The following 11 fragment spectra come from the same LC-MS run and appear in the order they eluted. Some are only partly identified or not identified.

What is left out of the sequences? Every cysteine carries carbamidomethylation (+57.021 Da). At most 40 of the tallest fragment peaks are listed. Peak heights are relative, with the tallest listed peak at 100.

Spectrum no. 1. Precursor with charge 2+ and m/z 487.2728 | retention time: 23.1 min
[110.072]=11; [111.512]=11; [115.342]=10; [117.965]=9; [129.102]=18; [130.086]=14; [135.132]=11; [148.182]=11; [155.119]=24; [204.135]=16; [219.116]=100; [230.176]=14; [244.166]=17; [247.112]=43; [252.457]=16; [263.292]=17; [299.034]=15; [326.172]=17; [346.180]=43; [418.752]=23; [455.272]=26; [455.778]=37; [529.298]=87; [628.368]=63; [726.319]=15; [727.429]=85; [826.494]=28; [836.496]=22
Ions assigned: 204.14 [y2 +GK], 529.30 [y5 +PVE], 628.37 [y6 +V], 727.43 [y7 +V], 826.49 [y8 +V], 247.11 [b2 +M[Oxidation]V], 346.18 [b3 +V], 129.10 [y1-H2O], 130.09 [y1-NH3], 219.12 [a2], 455.27 [prec-CH4SO++], 326.17 [int(PVE)]
Leading candidate: M[Oxidation]VVVPVEGK (99%)
Modifications: oxidation on M1; Bond coverage: 5 of 8; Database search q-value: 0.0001; Source protein: Anthranilate phosphoribosyltransferase (trpD, A0A0D8FU01)

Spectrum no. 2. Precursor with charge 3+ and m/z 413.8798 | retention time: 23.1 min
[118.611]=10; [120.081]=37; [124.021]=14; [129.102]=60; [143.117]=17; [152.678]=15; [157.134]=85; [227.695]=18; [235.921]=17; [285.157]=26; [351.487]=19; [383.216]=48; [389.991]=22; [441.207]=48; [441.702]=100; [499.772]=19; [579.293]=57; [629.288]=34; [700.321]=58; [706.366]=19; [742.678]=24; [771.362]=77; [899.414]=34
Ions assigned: 383.22 [y3 +HAR], 629.29 [y5 +MD], 700.32 [y6 +A], 771.36 [y7 +A], 899.41 [y8 +Q], 441.21 [y8-H2O++], 441.70 [y8-NH3++], 157.13 [a2], 285.16 [int(GVQ)]
Leading candidate: ALGVQAAMDHAR (90%)
Modifications: none; Bond coverage: 5 of 11; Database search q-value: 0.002; Source protein: Chromosome partition protein Smc (smc3, A0A0D8FR47)

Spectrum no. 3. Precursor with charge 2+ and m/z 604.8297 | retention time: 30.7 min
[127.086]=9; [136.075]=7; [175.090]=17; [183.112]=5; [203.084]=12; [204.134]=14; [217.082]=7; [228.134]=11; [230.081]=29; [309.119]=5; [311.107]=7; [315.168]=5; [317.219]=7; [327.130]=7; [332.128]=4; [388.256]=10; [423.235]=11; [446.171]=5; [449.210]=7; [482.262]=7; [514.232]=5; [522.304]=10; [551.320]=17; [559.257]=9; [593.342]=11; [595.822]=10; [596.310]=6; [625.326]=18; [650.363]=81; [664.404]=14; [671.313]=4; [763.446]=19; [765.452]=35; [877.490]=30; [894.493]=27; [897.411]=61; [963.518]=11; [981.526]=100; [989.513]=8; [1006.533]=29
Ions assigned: 204.13 [y2 +GK], 317.22 [y3 +L], 388.26 [y4 +A], 551.32 [y5 +Y], 664.40 [y6 +L], 765.45 [y7 +T], 894.49 [y8 +E], 981.53 [y9 +S], 228.13 [b3 +AGV], 315.17 [b4 +S], 963.52 [y9-H2O], 482.26 [y9-H2O++], 595.82 [prec-H2O++], 217.08 [int(SE)], 136.08 [imm(Y)]
Leading candidate: AGVSETLYALGK (99%)
Modifications: none; Bond coverage: 8 of 11; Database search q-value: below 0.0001; Source protein: L-lactate dehydrogenase [cytochrome] (lldD, A0A0D8FUI1)

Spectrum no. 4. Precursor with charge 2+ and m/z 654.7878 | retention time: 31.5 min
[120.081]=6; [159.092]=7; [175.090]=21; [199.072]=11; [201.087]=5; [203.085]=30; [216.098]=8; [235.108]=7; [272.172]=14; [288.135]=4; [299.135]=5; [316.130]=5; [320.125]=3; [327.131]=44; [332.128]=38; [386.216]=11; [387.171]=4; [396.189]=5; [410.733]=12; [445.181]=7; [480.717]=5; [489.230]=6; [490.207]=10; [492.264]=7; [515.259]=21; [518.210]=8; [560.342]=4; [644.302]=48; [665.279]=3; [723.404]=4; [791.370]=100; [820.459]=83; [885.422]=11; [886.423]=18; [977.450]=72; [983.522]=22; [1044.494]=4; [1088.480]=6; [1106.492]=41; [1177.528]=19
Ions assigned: 272.17 [y2 +PR], 386.22 [y3 +N], 515.26 [y4 +E], 644.30 [y5 +E], 791.37 [y6 +F], 396.19 [y6++], 977.45 [y7 +W], 489.23 [y7++], 1106.49 [y8 +E], 1177.53 [y9 +A], 203.09 [b2 +MA], 332.13 [b3 +E], 518.21 [b4 +W], 665.28 [b5 +F], 480.72 [y7-NH3++], 1088.48 [y8-H2O], 175.09 [a2], 201.09 [int(AE)], 288.14 [int(EW-CO)], 316.13 [int(EW)], 120.08 [imm(F)], 159.09 [imm(W)]
Leading candidate: MAEWFEENPR (99%)
Modifications: none; Bond coverage: 8 of 9; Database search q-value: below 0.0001; Source protein: DNA topoisomerase (ATP-hydrolyzing) (gyrBR, A0A0D8FW09)

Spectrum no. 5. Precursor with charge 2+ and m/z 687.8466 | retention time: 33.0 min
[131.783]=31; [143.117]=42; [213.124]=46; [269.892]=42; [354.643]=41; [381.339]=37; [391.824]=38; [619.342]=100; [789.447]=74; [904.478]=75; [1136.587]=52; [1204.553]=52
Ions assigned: 619.34 [y5], 789.45 [y7 +GI], 904.48 [y8 +D], 143.12 [a2]
Leading candidate: GLGDQDGITITER (90%)
Modifications: none; Bond coverage: 3 of 12; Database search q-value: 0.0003; Source protein: cysteine-S-conjugate beta-lyase (patB, A0A0D8FX10)

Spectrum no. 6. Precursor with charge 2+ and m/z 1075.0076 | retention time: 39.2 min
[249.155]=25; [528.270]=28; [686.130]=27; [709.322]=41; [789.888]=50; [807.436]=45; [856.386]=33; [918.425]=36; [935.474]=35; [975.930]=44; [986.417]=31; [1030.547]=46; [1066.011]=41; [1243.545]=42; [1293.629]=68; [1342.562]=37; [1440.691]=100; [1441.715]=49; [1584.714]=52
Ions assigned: 807.44 [y6], 1293.63 [y10], 1440.69 [y11 +F], 918.43 [y14++ +EEH], 975.93 [y15++ +D], 709.32 [b6], 856.39 [b7 +F], 1342.56 [b11], 1584.71 [b13 +EL], 1066.01 [prec-H2O++]
Leading candidate: VVDEEHFEEEVELYVQR (90%)
Modifications: none; Bond coverage: 6 of 16; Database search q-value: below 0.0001; Source protein: 1,2-epoxyphenylacetyl-CoA isomerase (paaG1, A0A0D8FU83)

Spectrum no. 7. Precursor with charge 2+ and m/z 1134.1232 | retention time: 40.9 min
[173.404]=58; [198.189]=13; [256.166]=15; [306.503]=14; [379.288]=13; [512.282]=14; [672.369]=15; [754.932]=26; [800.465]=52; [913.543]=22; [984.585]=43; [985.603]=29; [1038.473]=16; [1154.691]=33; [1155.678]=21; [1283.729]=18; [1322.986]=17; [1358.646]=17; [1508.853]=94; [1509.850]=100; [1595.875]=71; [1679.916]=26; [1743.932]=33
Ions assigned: 800.47 [y8], 913.54 [y9 +L], 984.59 [y10 +A], 1154.69 [y12 +AV], 1283.73 [y13 +E], 1508.85 [y15 +PQ], 754.93 [y15++], 1595.88 [y16 +S], 256.17 [b3 +VVG], 672.37 [b7], 1509.85 [y15 M+1]
Leading candidate: VVGVGIM[Oxidation]SPQEAVALSASGPILR (90%)
Modifications: oxidation on M7; Bond coverage: 8 of 22; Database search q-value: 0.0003; Source protein: NADH-quinone oxidoreductase subunit D (nqo4, A0A0D8FXH2)

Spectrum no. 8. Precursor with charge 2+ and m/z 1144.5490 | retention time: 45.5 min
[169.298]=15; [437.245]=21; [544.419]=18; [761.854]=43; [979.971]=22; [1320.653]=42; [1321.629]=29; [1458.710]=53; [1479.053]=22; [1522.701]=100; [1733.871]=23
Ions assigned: 1522.70 [y12], 761.85 [y12++], 979.97 [y16++], 1458.71 [y12-CH4SO]
Leading candidate: SLEPEPIPFWDDNLEM[Oxidation]ALR (60%)

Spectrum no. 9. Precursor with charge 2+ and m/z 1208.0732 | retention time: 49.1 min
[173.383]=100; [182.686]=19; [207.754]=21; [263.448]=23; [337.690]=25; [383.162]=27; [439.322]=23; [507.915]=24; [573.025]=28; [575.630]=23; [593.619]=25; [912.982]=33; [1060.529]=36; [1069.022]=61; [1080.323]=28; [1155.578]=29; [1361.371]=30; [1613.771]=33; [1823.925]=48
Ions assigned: 1155.58 [y11], 1613.77 [y15], 1823.93 [y17 +PL], 1069.02 [y20++ +PDT], 1060.53 [y20-NH3++]
Leading candidate: YDPDTPLEESLGALDDLVHMGK (60%)

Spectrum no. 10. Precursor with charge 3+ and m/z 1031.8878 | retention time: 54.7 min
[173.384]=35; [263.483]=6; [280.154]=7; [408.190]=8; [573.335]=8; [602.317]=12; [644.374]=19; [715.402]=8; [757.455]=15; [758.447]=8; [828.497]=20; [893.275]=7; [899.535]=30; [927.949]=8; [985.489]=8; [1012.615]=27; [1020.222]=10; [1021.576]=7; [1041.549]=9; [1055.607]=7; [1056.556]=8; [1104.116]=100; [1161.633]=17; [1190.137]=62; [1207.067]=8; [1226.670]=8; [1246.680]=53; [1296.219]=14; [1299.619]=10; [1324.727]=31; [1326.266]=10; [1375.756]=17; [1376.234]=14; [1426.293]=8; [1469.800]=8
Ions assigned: 573.34 [y5], 644.37 [y6 +A], 757.46 [y7 +L], 828.50 [y8 +A], 899.54 [y9 +A], 1012.62 [y10 +L], 1104.12 [y22++], 1161.63 [y23++ +D], 1190.14 [y24++ +G], 1246.68 [y25++ +L], 1296.22 [y26++ +V], 1324.73 [y27++ +G], 602.32 [b7], 715.40 [b8 +L]
Leading candidate: GVSTTGVLGDPSGANREEGLAILAALAADLVR (90%)
Modifications: none; Bond coverage: 12 of 31; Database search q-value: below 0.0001; Source protein: Creatinine amidohydrolase (FEAC_21190, A0A0D8FV55)

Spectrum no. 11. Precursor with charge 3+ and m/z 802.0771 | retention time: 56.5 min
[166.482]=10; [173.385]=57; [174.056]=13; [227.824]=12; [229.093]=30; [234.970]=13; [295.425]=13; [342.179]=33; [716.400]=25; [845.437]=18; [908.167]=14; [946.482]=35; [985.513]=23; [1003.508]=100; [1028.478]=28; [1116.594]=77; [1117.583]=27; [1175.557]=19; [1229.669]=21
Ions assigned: 716.40 [y6], 845.44 [y7 +E], 946.48 [y8 +T], 1003.51 [y9 +G], 1116.59 [y10 +L], 1229.67 [y11 +I], 229.09 [b2 +NN], 342.18 [b3 +I], 1028.48 [b9], 1175.56 [b10 +F], 985.51 [y9-H2O]
Leading candidate: NNIIEMANQFILGTELDEIAR (90%)
Modifications: none; Bond coverage: 9 of 20; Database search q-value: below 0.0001; Source protein: L-glutamate gamma-semialdehyde dehydrogenase (rocA2, A0A0D8FUP3)

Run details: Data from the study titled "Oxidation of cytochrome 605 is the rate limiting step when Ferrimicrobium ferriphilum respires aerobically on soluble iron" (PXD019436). This one is from Ferrimicrobium acidiphilum DSM 19497. Experimental condition: strain: DSM 19497; material: cells. Enzyme: trypsin. Tandem mass spectra were obtained on Orbitrap Fusion by means of HCD fragmentation.